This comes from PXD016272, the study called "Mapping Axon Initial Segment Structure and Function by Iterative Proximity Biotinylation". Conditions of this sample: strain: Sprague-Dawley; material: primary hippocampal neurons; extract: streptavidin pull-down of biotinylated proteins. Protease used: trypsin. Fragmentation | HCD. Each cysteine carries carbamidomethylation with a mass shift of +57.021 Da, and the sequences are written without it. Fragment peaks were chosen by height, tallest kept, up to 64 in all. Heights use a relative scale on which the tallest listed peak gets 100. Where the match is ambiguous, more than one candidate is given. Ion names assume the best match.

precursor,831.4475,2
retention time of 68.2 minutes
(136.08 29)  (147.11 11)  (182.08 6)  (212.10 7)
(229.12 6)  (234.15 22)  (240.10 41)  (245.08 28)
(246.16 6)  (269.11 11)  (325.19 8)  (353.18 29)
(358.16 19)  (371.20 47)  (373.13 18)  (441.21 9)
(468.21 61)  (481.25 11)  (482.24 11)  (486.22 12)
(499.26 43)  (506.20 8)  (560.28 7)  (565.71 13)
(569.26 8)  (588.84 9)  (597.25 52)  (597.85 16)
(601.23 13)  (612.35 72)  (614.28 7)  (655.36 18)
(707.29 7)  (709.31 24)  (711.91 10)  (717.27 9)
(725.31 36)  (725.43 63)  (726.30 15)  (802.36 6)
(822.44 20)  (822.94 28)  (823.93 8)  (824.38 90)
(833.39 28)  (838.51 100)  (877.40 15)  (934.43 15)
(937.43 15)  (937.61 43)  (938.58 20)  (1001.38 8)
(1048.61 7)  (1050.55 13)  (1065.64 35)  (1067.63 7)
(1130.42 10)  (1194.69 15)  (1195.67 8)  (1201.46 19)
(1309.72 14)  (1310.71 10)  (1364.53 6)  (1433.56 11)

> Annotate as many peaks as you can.
838.51  y7
824.38  b7
612.35  y5
725.43  y6
468.21  b4
597.25  b5
371.20  y3
499.26  y4
240.10  b2
725.31  b6
1065.64  y9
353.18  b3
822.94  precursor-NH3 2+
245.08  int DE
234.15  y2
822.44  precursor-H2O 2+
358.16  int LDE
373.13  int DEQ
655.36  y11 2+
597.85  y10 2+
1194.69  y10
1309.72  y11
1050.55  b9
486.22  int QLDE
481.25  y4-H2O
147.11  y1
482.24  y4-NH3
588.84  y10-H2O 2+
325.19  a3
569.26  a5
1048.61  y9-NH3
212.10  a2
707.29  b6-H2O
229.12  int LD

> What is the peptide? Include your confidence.
[-17.0265]-QQLDEQVLLLQHSK
Probability correct: 99%

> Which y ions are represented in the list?
y1, y2, y3, y4, y5, y6, y7, y9, y10 and y11.

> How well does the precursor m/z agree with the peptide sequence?
The theoretical m/z is 831.4465, which gives an error of +1.2 ppm.